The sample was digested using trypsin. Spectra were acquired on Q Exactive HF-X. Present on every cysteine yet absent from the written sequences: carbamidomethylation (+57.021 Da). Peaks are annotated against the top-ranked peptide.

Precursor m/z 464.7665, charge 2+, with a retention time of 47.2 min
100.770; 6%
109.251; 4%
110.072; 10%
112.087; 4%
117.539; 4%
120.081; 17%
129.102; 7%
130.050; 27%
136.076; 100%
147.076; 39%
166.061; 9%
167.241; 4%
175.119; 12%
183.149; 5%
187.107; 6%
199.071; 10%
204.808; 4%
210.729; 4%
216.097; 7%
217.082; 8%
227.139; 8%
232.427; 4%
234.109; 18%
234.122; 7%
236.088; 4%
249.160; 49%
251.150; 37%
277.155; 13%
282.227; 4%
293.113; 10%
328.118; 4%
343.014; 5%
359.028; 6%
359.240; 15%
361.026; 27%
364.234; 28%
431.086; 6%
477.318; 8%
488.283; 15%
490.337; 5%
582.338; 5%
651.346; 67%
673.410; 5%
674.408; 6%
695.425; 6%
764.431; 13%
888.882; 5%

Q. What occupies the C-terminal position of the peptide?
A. Glutamine (Q)

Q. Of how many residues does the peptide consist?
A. It contains 8 residues.

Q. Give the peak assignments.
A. [(110.072, "immonium H"), (120.081, "immonium F"), (130.050, "y1-17"), (147.076, "y1"), (216.097, "y2-18"), (217.082, "y2-17"), (234.109, "y2"), (251.150, "b2"), (364.234, "b3"), (477.318, "b4"), (695.425, "b6")]

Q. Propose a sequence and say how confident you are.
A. IHILFASQ (confidence 98%)

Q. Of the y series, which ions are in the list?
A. y1 and y2.

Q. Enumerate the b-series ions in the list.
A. b2, b3, b4 and b6.

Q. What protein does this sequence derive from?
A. ESX-3 secretion system protein EccC3 (eccC3, P9WNA9, Mycobacterium tuberculosis), residues 626 to 633.

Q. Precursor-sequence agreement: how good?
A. The m/z should be 464.7662 in theory, so the error is +0.7 ppm.